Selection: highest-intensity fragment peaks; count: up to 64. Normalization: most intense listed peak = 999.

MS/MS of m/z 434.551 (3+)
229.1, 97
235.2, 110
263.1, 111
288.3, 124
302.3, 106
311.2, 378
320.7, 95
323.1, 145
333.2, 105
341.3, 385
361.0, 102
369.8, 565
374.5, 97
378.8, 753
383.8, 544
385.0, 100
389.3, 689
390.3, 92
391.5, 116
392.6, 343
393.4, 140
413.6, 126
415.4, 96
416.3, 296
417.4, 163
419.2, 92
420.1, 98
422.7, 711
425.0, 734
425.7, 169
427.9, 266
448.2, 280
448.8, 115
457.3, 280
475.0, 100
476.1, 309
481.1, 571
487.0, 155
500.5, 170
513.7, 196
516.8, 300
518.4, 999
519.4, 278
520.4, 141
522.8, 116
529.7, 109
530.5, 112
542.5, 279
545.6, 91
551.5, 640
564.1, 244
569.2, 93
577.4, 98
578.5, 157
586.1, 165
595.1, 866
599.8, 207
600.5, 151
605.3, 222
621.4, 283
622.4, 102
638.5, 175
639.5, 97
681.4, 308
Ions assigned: 389.3 = y3 +LEK, 518.4 = y4 +E, 681.4 = y5 +Y, 341.3 = y5++, 522.8 = y8++ +FDT, 621.4 = b5, 311.2 = b5++, 392.6 = b6++ +Y, 457.3 = b7++ +E, 578.5 = b9++ +LE, 390.3 = y3 13C, 519.4 = y4 13C, 622.4 = b5 13C
Best candidate: TRFDTYELEK (99%)
Modified residues: none; Formula: C58H88N14O20; Calculated monoisotopic mass: 1300.6299 Da; Explained intensity: 27%; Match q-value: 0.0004; Residues whose order the peaks leave open: T1-R2, F3-T5, L8-E9

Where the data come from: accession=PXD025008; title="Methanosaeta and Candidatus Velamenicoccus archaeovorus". Differential ultracentrifugation (10 000 S and 100 S), protein extraction, SDS-PAGE with 10 slices per lane, in-gel trypsin digestion, C18 ZipTip cleanup, Easy-nLC II nano-HPLC with LTQ Orbitrap Velos MS/MS. Recorded for this sample: run type: fraction series; organism: Methanosaeta and Candidatus Velamenicoccus archaeovorus (enrichment culture); material: cells; medium: methanogenic medium with limonene as carbon source; fraction: gel slice 10. Digestion: trypsin. Peptides were fragmented with CID and the spectra were recorded on LTQ Orbitrap Velos. Fragment tolerance: 0.5 m/z.